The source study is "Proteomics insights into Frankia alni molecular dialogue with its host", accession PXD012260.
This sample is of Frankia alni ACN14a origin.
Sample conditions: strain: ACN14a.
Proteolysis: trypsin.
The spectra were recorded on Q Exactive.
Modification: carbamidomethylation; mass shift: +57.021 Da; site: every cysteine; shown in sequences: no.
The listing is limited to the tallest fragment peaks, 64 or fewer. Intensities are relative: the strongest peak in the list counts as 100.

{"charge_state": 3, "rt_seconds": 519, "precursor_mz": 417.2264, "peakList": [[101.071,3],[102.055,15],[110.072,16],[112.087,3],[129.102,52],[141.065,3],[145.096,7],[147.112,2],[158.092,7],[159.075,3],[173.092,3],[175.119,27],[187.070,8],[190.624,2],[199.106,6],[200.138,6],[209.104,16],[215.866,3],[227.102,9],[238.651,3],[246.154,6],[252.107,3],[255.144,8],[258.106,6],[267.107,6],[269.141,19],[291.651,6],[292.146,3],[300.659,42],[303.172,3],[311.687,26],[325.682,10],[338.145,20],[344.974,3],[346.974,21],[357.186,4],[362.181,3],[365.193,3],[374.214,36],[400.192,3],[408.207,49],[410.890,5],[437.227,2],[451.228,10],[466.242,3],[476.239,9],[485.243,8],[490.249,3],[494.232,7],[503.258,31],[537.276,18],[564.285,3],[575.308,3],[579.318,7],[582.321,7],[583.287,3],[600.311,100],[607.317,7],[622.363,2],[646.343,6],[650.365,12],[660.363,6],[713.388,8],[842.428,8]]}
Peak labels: y1+ +R (175.119) | y2+ +A (246.154) | y3+ +Q (374.214) | y4+ +E (503.258) | y5+ +P (600.311) | y5++ (300.659) | y6+ +L (713.388) | y7+ +E (842.428) | y8++ +H (490.249) | b2+ +AK (200.138) | b5+ +AHE (537.276) | b5++ (269.141) | b6+ +L (650.365) | b6++ (325.682) | y1-NH3+ (158.092) | y3-NH3+ (357.186) | y4-H2O+ (485.243) | y5-NH3+ (583.287) | y5-H2O++ (291.651) | y5-NH3++ (292.146) | a6+ (622.363) | internal-PE-CO (199.106) | internal-AH (209.104) | internal-PE (227.102) | internal-EQ (258.106) | internal-HE (267.107) | internal-AHE (338.145) | internal-AHEL (451.228) | internal-KAHE (466.242) | immonium Q (101.071) | immonium E (102.055) | immonium H (110.072) | immonium R-NH3 (112.087)
Proposed sequence: AKAHELPEQAR
Match probability: 99%
Close rivals: n/a
Modified residues: none; Elemental formula: C53H88N18O17; Mass error: -0.1 ppm; Cleavages seen: 9 of 10; Protein: DNA gyrase subunit A (gyrA, Q0RUP1); Position in protein: 576-586; Measured neutral mass: 1248.657 Da; Order not shown by the fragments: A1-K2